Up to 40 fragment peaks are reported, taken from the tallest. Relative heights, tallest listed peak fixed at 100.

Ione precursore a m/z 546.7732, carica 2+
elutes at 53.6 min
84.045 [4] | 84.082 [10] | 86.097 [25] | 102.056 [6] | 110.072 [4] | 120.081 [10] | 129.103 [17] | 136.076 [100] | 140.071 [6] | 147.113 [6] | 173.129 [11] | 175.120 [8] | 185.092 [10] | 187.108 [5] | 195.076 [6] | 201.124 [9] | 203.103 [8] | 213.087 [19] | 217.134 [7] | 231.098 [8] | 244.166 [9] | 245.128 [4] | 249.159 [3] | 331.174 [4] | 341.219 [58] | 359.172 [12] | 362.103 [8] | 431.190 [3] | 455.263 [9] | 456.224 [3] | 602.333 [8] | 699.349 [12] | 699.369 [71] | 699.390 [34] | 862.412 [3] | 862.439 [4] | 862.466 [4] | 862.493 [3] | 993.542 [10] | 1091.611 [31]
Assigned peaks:
mz,ion
147.113,y1+
244.166,y2+
341.219,y3+
455.263,y4+
602.333,y5+
699.390,y6+
862.439,y7+
231.098,b2+
129.103,y1-H2O+
213.087,b2-H2O+
102.056,a1+
203.103,a2+
217.134,int PF-CO
245.128,int PF
359.172,int PFN
456.224,int PFNP
84.045,Imm-E-H2O
84.082,Imm-K-NH3
120.081,Imm-F
136.076,Imm-Y
Suggested sequence: ETYPFNPPK (confidence 0.99)
Calculated mass: 1091.5288 Da
Precursor mass error: +2.8 ppm
Cleavages seen: 7 of 8
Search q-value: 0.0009
Taxon: Homo sapiens
Observed mass: 1091.532 Da
Order taken from the database: E1-T2

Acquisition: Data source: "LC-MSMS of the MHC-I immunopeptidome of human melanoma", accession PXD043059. In terms of species, the sample is from Homo sapiens. No protease step here; the peptides were measured undigested. Measured on orbitrap.